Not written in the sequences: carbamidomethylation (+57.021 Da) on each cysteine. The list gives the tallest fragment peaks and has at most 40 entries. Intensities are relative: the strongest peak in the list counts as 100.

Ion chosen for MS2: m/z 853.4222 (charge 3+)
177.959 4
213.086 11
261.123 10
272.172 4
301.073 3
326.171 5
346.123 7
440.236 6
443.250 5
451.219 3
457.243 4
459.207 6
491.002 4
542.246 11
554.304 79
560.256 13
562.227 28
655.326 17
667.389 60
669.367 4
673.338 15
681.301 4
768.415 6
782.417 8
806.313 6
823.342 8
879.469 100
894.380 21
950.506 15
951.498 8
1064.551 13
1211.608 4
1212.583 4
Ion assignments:
* 213.09 = internal PD
* 261.12 = internal PY
* 272.17 = y(2)
* 326.17 = internal PDI
* 346.12 = internal TED
* 440.24 = y(8)^2
* 459.21 = internal TEDL
* 542.25 = b(5)-H2O
* 554.30 = y(5)
* 560.26 = b(5)
* 562.23 = internal PYWD
* 655.33 = b(6)-H2O
* 667.39 = y(6)
* 673.34 = b(6)
* 768.42 = b(7)-H2O
* 782.42 = y(7)
* 823.34 = internal PYWDFN
* 879.47 = y(8)
* 950.51 = y(9)
* 1064.55 = y(10)
* 1211.61 = y(11)
Call: LTTEDLIPYWDFNAPDIPNAPR
P(correct): 0.99
Chemical formula: C118H172N28O36
Calculated monoisotopic mass: 2557.2489 Da
Intensity explained: 86%
Cleavages seen: 10 of 21
Protein match: Unsaturated chondroitin disaccharide hydrolase (SAMN05444388_105152, A0A1M5NWK1)
Protein positions: 303-324
Species: Flavobacterium johnsoniae
Order taken from the database: L1-D5, I7-D11, P18-A20, P21-R22

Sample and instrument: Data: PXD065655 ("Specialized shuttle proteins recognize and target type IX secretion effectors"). The sample under study is from Flavobacterium johnsoniae. Recorded for this sample: strain: CJ1827 (streptomycin-resistant derivative of ATCC 17061); material: cell lysate; medium: Casitone Yeast Extract (CYE); extract: anti-GFP co-immunoprecipitation after DSSO cross-linking. The proteins underwent trypsin digestion. The spectra were recorded on Q Exactive Plus. The peak lists were processed by MaxQuant, which moves fragments of known charge to their 1+ m/z.